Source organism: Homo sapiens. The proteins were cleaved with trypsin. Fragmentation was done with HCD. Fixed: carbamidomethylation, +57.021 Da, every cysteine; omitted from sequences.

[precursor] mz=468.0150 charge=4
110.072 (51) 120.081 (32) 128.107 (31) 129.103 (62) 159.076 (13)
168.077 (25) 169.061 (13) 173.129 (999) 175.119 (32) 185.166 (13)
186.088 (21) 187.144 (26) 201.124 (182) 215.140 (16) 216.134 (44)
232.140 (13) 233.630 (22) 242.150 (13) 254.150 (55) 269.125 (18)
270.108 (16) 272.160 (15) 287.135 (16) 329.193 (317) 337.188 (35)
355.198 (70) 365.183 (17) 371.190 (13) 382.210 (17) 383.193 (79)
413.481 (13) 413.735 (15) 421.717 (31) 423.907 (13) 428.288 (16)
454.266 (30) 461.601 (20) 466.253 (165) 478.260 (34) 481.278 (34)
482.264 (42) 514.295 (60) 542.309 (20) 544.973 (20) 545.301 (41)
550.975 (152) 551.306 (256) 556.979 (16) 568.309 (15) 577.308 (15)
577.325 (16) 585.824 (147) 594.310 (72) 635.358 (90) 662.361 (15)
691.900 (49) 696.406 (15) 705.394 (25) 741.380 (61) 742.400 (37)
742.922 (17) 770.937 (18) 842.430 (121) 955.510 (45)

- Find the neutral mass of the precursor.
  (m/z − 1.00728) × 4 = 1868.031 Da.

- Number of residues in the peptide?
  Its length is 17 residues.

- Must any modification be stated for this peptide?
  No.

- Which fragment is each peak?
  175.12 y1 +R, 232.14 y2 +G, 329.19 y3 +P, 466.25 y4 +H, 233.63 y4²⁺, 594.31 y5 +Q, 741.38 y6 +F, 371.19 y6²⁺, 842.43 y7 +T, 421.72 y7²⁺, 955.51 y8 +I, 478.26 y8²⁺, 542.31 y9²⁺ +K, 585.82 y10²⁺ +S, 635.36 y11²⁺ +V, 423.91 y11³⁺, 691.90 y12²⁺ +L, 461.60 y12³⁺, 556.98 y15³⁺ +QGT, 201.12 b2 +SL, 577.31 y10-NH3²⁺, 173.13 a2, 159.08 internal GT, 186.09 internal QG, 187.14 internal TL-CO, 215.14 internal TL, 216.13 internal SK, 242.15 internal LQ, 254.15 internal GTL-H2O, 269.13 internal QGT-H2O, 272.16 internal GTL, 287.14 internal QGT, 428.29 internal LVSK, 110.07 Imm-H, 120.08 Imm-F

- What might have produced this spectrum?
  SLQGTLVSKITFQHPGR
Confidence: 99%

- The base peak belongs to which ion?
  The peak at m/z 173.129 comes from a2, that is, the first 2 residues (SL), charge 1+, minus CO.

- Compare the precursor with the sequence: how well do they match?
  With a calculated m/z of 468.0140, the error comes to +2.2 ppm.

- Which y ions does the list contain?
  y1, y2, y3, y4, y5, y6, y7, y8, y9, y10, y11, y12 and y15.

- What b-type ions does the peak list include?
  b2.